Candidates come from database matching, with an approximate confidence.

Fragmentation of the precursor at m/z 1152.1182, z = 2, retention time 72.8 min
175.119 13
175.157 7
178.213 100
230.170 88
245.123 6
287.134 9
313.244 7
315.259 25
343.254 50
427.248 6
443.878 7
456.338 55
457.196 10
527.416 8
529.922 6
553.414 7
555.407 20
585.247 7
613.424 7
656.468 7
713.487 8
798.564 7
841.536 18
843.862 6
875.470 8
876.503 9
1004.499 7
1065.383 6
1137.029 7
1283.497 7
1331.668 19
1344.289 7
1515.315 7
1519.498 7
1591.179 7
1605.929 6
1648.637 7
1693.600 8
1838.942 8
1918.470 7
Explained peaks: y(1) 175.119, cleaved tag 230.170, y(2)-NH3 245.123, internal TGQ 287.134, a(1) 315.259, b(1) 343.254, b(2) 456.338, internal PTEE 457.196, a(3) 527.416, b(3) 555.407, internal PTEEQ 585.247, b(6) 841.536, y(7) 875.470, y(11) 1331.668
Best candidate: (+229.16)-LLVTGQMPTEEQVSWLSR
Match confidence: 0.99
Formula: C99[13C]4H168N25[15N]O31S; Monoisotopic mass: 2302.2194 Da; Mass error: +1.1 ppm; Share of listed intensity explained: 55%; Bond coverage: 7 of 17; From protein: Citrate synthase, mitochondrial (Cs, Q9CZU6); Organism: Mus musculus; Precursor neutral mass: 2302.222 Da; Residues the ladder does not order: T4-Q6, P8-E11, Q12-S17

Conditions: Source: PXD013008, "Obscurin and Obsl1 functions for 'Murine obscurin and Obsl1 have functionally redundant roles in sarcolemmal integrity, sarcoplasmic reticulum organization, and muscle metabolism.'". In terms of species, the sample is from Mus musculus. The sample: run type: fraction series; material: soleus muscle. Digestion: trypsin. Setup: LTQ Orbitrap Elite, HCD.